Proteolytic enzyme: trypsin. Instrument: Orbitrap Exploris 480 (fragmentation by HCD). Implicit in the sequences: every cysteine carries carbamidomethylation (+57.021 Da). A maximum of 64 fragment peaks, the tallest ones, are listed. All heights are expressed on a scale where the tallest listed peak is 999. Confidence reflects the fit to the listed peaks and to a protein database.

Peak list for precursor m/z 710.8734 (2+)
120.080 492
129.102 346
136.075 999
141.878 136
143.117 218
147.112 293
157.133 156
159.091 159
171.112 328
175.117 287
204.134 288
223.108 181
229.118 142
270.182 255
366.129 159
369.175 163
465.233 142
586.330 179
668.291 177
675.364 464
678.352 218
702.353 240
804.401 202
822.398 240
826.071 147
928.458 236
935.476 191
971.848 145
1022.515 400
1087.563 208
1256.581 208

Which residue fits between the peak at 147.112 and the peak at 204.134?
Difference 57.022, in line with glycine (G) (residue mass 57.021).

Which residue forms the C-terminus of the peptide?
Lysine [K].

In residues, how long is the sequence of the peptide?
Its length is 14 residues.

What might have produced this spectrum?
GLVESLM[Oxidation]GTLAEGK
P(correct): 99%
Not ruled out: none

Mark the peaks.
675.364 y7, 1022.515 y10, 129.102 y1-H2O, 171.112 b2, 147.112 y1, 204.134 y2, 270.182 b3, 822.398 y8, 702.353 precursor-NH3++, 143.117 a2, 1087.563 y11-CH4SO, 935.476 y9

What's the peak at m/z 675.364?
The identity of the m/z 675.364 peak is y7: the last 7 residues (GTLAEGK), charge 1+.

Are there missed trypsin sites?
Missed cleavages: none.

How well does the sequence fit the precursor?
The theoretical m/z is 710.8712, which gives an error of +3.0 ppm.

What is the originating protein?
Proteasome component Ecm29 N-terminal domain-containing protein (ecps-1, Q18983), residues 996 to 1009.